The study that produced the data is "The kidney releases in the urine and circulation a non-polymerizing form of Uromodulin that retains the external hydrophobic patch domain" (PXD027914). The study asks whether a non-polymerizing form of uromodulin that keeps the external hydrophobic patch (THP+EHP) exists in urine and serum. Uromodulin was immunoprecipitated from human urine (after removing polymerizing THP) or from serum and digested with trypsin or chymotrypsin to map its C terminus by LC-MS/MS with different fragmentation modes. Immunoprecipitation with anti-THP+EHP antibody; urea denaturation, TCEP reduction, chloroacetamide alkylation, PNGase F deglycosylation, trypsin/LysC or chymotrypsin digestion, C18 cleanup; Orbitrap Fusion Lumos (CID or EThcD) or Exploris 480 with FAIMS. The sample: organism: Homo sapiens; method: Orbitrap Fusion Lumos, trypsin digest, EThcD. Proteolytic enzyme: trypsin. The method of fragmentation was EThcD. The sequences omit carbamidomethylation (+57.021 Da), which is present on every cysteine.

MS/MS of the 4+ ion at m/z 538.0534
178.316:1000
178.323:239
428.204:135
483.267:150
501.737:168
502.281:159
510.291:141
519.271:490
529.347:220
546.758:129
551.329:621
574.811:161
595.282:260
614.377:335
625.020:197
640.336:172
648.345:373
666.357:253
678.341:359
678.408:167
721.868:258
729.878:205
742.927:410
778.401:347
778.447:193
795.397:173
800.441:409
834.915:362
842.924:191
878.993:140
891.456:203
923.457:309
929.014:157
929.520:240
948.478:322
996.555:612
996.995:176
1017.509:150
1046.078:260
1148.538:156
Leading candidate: IYTRDEQWPLVIPLLHR
Est. probability: 75%
Lower-ranked matches: LYTRDEQWPLVIPLLHR (confidence 25%)
The sequence fits with Ile and with Leu.
Precursor neutral mass: 2148.184 Da
Peak annotations, taking the likeliest candidate:
| m/z | ion |
|---|---|
| 551.329 | c4 |
| 996.555 | c16^2 |
| 742.927 | z12^2 |
| 800.441 | z13^2 |
| 614.377 | z10^2 |
| 923.457 | c7 |
| 595.282 | b9^2 |
| 666.357 | c5 |
| 929.520 | z15^2+i |
| 529.347 | y9^2 |
| 625.020 | y15^3 |
| 795.397 | c6 |
| 678.408 | z11^2 |
| 929.014 | z15^2 |
| 546.758 | b8^2 |